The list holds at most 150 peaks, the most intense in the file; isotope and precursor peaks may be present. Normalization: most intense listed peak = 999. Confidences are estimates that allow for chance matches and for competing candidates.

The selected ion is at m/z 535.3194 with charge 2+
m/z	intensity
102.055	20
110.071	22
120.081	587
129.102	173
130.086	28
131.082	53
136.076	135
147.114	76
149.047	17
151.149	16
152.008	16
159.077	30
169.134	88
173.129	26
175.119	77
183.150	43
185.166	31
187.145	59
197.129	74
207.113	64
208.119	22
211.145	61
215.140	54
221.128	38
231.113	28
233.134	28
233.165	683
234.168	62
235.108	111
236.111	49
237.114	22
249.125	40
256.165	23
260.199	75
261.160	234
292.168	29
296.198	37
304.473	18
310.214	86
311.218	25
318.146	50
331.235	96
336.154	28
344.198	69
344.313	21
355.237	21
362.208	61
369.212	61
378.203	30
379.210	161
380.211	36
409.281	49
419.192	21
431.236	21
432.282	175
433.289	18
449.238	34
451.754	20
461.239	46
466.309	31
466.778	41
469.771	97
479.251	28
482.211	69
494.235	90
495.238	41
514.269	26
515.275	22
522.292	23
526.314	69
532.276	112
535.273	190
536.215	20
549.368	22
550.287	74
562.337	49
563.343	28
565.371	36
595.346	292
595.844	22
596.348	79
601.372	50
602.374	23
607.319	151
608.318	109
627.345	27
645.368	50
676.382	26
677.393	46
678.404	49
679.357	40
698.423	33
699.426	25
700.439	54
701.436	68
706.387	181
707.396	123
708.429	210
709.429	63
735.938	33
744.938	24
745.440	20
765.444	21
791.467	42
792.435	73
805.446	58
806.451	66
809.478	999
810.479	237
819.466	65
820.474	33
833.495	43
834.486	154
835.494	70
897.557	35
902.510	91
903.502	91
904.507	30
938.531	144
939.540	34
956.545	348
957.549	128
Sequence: IFTLYTALK - confident
Mods: none; Chemical formula: C53H84N10O13; Precursor mass error: +2.2 ppm; Bonds covered: 8 of 8; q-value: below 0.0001; Protein match: Peptidase S13 D-Ala-D-Ala carboxypeptidase C (Celly_2506, F0RI42); Position in protein: 81-89; Taxon: Cellulophaga lytica; Precursor neutral mass: 1068.624 Da
Matched peaks: 120.081 = immonium F | 129.102 = y1-18 | 130.086 = y1-17 | 136.076 = immonium Y | 147.114 = y1 | 187.145 = int TL-28 | 197.129 = int TL-18 | 215.140 = int TL | 221.128 = int FT-28 | 231.113 = int FT-18 | 233.165 = a2 | 234.168 = a2 13C | 249.125 = int FT | 260.199 = y2 | 261.160 = b2 | 318.146 = int YTA-18 | 331.235 = y3 | 336.154 = int YTA | 344.198 = b3-18 | 362.208 = b3 | 378.203 = int TLY | 432.282 = y4 | 433.289 = y4 13C | 449.238 = int LYTA | 469.771 = y8-18^2 | 479.251 = int TLYT | 526.314 = parent-18^2 | 595.346 = y5 | 596.348 = y5 13C | 708.429 = y6 | 709.429 = y6 13C | 791.467 = y7-18 | 792.435 = b7-18 | 809.478 = y7 | 810.479 = y7 13C | 938.531 = y8-18 | 939.540 = y8-18 13C | 956.545 = y8 | 957.549 = y8 13C
Further peaks fit a co-eluting peptide: YKPIVVPVVIDGFR, 3+, precursor 534.65. Ions: 175.119 = y1 | 292.168 = b2 | 379.210 = y3 | 494.235 = y4 | 601.372 = b5 | 607.319 = y5 | 700.439 = b6 | 706.387 = y6 | 902.510 = y8

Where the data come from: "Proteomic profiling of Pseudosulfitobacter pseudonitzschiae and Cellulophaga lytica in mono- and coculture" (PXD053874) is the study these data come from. Species listed for the study: Cellulophaga lytica and Pseudosulfitobacter pseudonitzschiae. Conditions of this sample: material: cells from agar colonies; medium: RMAR agar (1.2% agar). The digest was prepared with trypsin. The mass spectrometer used was Orbitrap Exploris 480, with HCD as the fragmentation method.